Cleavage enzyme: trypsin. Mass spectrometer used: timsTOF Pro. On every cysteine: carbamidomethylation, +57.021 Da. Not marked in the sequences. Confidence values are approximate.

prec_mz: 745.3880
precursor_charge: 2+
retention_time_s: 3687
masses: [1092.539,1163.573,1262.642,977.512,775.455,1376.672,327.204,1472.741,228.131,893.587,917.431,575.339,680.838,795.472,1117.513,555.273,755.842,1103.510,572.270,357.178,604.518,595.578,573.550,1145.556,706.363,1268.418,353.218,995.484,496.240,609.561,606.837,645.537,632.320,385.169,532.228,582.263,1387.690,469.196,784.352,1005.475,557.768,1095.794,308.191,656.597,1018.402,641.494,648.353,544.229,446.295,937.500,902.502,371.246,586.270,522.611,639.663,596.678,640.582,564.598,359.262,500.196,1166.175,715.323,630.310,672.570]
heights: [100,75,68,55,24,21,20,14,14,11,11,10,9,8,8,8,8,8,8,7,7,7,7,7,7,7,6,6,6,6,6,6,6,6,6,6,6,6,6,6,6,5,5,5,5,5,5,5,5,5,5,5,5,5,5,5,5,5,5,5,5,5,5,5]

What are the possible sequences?
LNVADSDSIESVIK, 99%

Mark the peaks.
228.131 b2, 327.204 b3, 359.262 y3, 446.295 y4, 496.240 b5-NH3, 575.339 y5, 715.323 b7, 775.455 y7, 784.352 b8-H2O, 977.512 y9, 1092.539 y10, 1145.556 y11-H2O, 1163.573 y11, 1262.642 y12, 1376.672 y13

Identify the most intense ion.
m/z 1092.539 is assigned as y10, that is, the last 10 residues (DSDSIESVIK), charge 1+.

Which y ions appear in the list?
y3, y4, y5, y7, y9, y10, y11, y12 and y13.

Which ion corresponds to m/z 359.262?
The ion y3 accounts for m/z 359.262: the last 3 residues (VIK), charge 1+.

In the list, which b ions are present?
b2, b3 and b7.